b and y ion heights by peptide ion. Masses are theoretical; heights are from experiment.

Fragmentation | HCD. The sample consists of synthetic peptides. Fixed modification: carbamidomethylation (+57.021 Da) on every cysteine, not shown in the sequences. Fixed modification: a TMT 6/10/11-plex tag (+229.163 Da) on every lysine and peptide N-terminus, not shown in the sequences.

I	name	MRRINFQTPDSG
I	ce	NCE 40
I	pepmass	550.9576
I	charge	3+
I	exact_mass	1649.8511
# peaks
• 163.071:97 <y2>
• 259.160:7 <b2++>
• 278.098:4 <y3>
• 337.210:11 <b3++>
• 361.211:7 <b1>
• 375.151:24 <y4>
• 393.752:8 <b4++>
• 450.774:23 <b5++>
• 476.199:3 <y5>
• 517.312:7 <b2>
• 524.308:73 <b6++>
• 588.337:100 <b7++>
• 638.861:30 <b8++>
• 687.387:11 <b9++>
• 744.901:73 <b10++>

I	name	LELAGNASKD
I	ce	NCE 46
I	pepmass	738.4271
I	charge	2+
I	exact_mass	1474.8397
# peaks
• 343.254:45 <b1>
• 472.297:100 <b2>
• 491.303:10 <y2>
• 578.335:12 <y3>
• 585.381:31 <b3>
• 649.372:10 <y4>
• 656.418:18 <b4>
• 713.440:12 <b5>
• 763.415:3 <y5>
• 820.436:9 <y6>
• 827.482:16 <b6>
• 891.473:8 <y7>
• 898.520:5 <b7>
• 985.552:3 <b8>
• 1004.557:5 <y8>

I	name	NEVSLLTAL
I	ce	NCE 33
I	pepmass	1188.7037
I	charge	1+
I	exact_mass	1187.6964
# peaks
• 344.213:17 <b1>
• 473.256:71 <b2>
• 572.324:66 <b3>
• 659.356:88 <b4>
• 772.440:100 <b5>
• 885.524:89 <b6>
• 986.572:43 <b7>
• 1057.609:17 <b8>

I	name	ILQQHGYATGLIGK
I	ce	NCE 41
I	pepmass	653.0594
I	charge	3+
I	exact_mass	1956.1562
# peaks
• 343.254:35 <b1>
• 376.276:26 <y1>
• 425.261:43 <b5++>
• 433.297:92 <y2>
• 453.772:100 <b6++>
• 456.338:47 <b2>
• 535.303:22 <b7++>
• 546.381:50 <y3>
• 570.822:9 <b8++>
• 584.397:73 <b3>
• 621.346:1 <b9++>
• 649.856:6 <b10++>
• 659.465:11 <y4>
• 712.456:93 <b4>
• 716.487:27 <y5>
• 817.534:20 <y6>
• 849.514:6 <b5>
• 888.572:12 <y7>
• 906.536:4 <b6>
• 1051.635:4 <y8>
• 1069.599:2 <b7>
• 1108.656:5 <y9>

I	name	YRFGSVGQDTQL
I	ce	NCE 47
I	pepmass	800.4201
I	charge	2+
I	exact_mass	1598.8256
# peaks
• 132.102:43 <y1>
• 260.160:9 <y2>
• 393.234:69 <b1>
• 470.266:8 <b6++>
• 498.777:26 <b7++>
• 562.806:26 <b8++>
• 620.320:100 <b9++>
• 670.843:6 <b10++>
• 696.403:5 <b3>
• 753.424:11 <b4>
• 840.457:23 <b5>
• 939.525:17 <b6>
• 996.546:37 <b7>
• 1124.605:9 <b8>
• 1239.632:32 <b9>